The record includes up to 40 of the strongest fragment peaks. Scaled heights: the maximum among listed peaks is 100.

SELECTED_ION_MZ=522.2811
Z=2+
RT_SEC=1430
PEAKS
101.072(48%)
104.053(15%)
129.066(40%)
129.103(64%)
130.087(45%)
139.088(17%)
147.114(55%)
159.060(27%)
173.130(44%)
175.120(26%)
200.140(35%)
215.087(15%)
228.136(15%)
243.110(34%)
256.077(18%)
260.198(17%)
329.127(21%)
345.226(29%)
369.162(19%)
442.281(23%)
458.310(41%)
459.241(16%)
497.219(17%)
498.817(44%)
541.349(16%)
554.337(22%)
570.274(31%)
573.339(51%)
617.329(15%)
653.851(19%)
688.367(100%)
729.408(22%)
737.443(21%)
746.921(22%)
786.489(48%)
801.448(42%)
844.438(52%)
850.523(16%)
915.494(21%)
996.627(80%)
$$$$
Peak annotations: a2 at 101.072, b2 at 129.066, y1 at 175.120, b3 at 243.110, y3 at 345.226, y4 at 458.310, y5 at 573.339, y6 at 688.367, y7 at 801.448, y8 at 915.494
Ranking:
1. GANLDDLGLR, probability 99%
PTMs: none
Formula: C43H74N14O16
Calculated mass: 1042.5407 Da
Precursor error: +6.6 ppm
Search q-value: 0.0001
Protein: Purine nucleoside phosphorylase (DEACI_2543, A0A8S0W8U4)
Measured neutral mass: 1042.548 Da
Order not shown by the fragments: G1-A2, G8-L9
Further peaks fit a co-eluting peptide: SIDGMVPIGR (2+), giving y4 at 442.281, y5 at 541.349, y7 at 729.408, y8 at 844.438

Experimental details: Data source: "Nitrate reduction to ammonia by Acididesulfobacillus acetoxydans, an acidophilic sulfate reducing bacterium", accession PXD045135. Material from Acididesulfobacillus acetoxydans was analysed. The sample: strain: DSM 29876; material: cells; medium: anoxic basal medium with glycerol and yeast extract; time: mid-exponential phase; treatment: sulfate as electron acceptor (20 mM sulfate). For digestion, trypsin was used. Acquisition: HCD on Orbitrap Exploris 480.